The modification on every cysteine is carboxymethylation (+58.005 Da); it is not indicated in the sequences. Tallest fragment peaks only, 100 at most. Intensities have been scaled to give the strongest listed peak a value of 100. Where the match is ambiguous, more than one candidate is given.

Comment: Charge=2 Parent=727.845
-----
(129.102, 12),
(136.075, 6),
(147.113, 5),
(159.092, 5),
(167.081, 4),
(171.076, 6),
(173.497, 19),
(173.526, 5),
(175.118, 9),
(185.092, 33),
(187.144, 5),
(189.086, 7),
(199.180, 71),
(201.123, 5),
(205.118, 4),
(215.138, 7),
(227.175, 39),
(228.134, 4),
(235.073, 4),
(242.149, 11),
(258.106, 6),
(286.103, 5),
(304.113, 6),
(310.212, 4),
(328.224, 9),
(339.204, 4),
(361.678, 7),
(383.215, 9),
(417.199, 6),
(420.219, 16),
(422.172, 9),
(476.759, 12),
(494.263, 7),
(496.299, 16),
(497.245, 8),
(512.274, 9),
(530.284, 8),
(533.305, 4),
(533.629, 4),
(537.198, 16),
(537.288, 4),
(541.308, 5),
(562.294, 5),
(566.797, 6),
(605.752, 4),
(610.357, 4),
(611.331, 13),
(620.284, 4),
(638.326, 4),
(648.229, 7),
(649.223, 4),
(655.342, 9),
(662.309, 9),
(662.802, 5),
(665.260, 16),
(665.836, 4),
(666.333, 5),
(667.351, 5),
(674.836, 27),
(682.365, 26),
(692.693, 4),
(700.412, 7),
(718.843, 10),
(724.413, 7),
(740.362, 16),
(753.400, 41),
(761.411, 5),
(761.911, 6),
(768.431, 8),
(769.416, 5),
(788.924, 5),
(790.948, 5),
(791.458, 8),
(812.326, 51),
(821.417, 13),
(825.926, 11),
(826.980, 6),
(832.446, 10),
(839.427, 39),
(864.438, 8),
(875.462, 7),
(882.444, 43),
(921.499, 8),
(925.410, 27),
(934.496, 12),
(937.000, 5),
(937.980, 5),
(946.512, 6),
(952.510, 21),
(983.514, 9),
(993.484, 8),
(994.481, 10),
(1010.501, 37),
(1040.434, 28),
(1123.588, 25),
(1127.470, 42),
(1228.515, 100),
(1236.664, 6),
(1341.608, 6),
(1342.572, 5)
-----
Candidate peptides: {"ILTSDIFQDCNK": "99%"}
Mods: only the fixed ones | Calculated mass: 1453.6759 Da | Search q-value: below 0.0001 | Precursor neutral mass: 1453.675 Da
Assignments:
* 129.102 = y1-18
* 147.113 = y1
* 199.180 = a2
* 227.175 = b2
* 286.103 = int(TSD-18)
* 304.113 = int(TSD)
* 310.212 = b3-18
* 328.224 = b3
* 417.199 = int(LTSD)
* 422.172 = y3
* 512.274 = b5-18
* 530.284 = b5
* 537.198 = y4
* 605.752 = y10-18^2
* 648.229 = y5-17
* 665.260 = y5
* 718.843 = precursor-18^2
* 812.326 = y6
* 925.410 = y7
* 1040.434 = y8
* 1127.470 = y9
* 1228.515 = y10
* 1341.608 = y11

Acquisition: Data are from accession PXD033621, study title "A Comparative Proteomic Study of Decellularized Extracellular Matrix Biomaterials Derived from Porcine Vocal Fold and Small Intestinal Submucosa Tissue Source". Sample: Sus scrofa. Sample conditions: material: vocal fold; treatment: decellularized. Cleaved with trypsin. MS instrument: Orbitrap Fusion.